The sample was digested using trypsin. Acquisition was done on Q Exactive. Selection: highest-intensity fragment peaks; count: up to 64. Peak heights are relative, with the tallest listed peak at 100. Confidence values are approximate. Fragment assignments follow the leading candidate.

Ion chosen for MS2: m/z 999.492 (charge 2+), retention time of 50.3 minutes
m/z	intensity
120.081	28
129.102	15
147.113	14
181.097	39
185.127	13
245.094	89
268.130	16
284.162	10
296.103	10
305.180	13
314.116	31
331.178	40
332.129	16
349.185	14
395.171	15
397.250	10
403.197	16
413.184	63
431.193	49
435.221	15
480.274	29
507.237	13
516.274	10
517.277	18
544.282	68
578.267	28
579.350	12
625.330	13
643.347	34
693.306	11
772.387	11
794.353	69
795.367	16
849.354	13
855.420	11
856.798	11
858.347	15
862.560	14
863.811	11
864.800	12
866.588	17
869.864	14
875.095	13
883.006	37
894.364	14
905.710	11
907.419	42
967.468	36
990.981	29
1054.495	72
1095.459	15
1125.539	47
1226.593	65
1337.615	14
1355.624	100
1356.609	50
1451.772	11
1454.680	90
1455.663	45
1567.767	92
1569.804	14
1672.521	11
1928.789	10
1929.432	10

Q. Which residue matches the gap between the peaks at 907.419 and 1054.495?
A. The spacing comes out at 147.076. That corresponds to phenylalanine (F), residue mass 147.068.

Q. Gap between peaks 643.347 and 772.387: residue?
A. They sit 129.040 apart, and that matches glutamate (E) (residue mass 129.043).

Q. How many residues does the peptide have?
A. 19 residues in total.

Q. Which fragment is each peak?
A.
y1	147.113
y3	305.180
y5	507.237
y6	578.267
y7	693.306
y8	794.353
y9	907.419
y10	1054.495
y11	1125.539
y12	1226.593
y13	1355.624
y14	1454.680
y15	1567.767
b2	245.094
b3	332.129
b4	431.193
b5	544.282
b6	643.347
b7	772.387
y1-H2O	129.102
y13-H2O	1337.615
b2-CH4SO	181.097
b3-CH4SO	268.130
b3-H2O	314.116
b4-H2O	413.184
b6-CH4SO	579.350
b6-H2O	625.330
b8-H2O	855.420
a4	403.197
prec-NH3^2	990.981
immonium F	120.081

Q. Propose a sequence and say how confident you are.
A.
- M[+15.9949]PSVLVETAFITN[+0.9840]ASDASK - 98%

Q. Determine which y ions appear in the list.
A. y1, y3, y5, y6, y7, y8, y9, y10, y11, y12, y13, y14 and y15.

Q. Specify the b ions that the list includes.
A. b2, b3, b4, b5, b6 and b7.

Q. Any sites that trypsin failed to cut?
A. No missed cleavages.